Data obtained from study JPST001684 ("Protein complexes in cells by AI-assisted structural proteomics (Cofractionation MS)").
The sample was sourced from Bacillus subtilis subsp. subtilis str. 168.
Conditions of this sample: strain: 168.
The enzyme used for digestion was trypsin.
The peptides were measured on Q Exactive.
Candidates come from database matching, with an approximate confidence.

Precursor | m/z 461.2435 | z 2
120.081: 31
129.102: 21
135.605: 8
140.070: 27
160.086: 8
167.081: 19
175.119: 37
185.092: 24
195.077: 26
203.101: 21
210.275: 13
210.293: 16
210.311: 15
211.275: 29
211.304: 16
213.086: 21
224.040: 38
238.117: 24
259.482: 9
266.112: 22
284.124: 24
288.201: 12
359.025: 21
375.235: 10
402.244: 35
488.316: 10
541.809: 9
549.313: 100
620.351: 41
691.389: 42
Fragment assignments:
- 175.119: y1
- 288.201: y2
- 402.244: y3
- 549.313: y4
- 620.351: y5
- 691.389: y6
- 213.086: b2-H2O
- 284.124: b3-H2O
- 203.101: a2
- 120.081: Imm-F
Proposed peptides:
  ETAAFNLR 0.99
Calculated monoisotopic mass: 920.4716 Da | Matched intensity: 50% | Backbone bonds with an ion: 6 of 7 | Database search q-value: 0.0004 | Measured neutral mass: 920.472 Da